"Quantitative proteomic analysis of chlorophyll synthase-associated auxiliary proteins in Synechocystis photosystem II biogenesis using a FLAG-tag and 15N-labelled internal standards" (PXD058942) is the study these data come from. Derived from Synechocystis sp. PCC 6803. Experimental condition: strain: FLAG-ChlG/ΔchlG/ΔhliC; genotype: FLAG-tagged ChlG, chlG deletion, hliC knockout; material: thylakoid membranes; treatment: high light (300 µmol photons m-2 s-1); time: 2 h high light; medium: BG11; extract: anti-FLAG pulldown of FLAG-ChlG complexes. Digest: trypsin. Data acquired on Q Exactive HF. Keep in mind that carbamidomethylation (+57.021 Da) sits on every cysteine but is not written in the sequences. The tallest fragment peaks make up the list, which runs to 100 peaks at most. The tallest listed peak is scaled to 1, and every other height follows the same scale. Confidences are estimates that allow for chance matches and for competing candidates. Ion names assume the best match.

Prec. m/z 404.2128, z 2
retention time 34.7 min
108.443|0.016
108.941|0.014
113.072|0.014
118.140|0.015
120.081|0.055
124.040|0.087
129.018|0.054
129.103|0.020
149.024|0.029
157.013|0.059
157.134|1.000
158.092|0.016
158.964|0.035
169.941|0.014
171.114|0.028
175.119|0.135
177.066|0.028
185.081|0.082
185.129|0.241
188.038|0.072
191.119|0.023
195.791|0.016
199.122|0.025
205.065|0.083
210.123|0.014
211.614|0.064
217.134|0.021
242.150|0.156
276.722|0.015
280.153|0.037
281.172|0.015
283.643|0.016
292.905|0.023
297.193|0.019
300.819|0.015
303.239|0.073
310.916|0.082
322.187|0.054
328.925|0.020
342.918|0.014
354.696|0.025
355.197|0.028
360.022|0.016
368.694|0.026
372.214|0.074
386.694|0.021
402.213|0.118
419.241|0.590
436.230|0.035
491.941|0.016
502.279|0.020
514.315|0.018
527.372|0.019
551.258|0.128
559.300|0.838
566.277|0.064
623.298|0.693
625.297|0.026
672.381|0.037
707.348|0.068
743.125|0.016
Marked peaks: y1 = 175.119, y2 = 322.187, y3 = 419.241, y4 = 566.277, y4^2+ = 283.643, y5 = 623.298, y6^2+ = 368.694, b2 = 185.129, b3 = 242.150, y1-17 = 158.092, y3-17 = 402.213, y4-64 = 502.279, y5-64 = 559.300, y6-64 = 672.381, a2 = 157.134, precursor-64^2+ = 372.214, internal-LG = 171.114, internal-GM[+15.9949] = 205.065, immonium F = 120.081
Best candidate: ALGM[+15.9949]PFR
Confidence: 0.99
Chemical formula: C36H58N10O9S | Calculated mass: 806.4109 Da | Mass error: +0.2 ppm | Explained intensity: 75% | Protein: Large ribosomal subunit protein uL5 (rplE, P73308) | Location: 173-179 | Measured neutral mass: 806.411 Da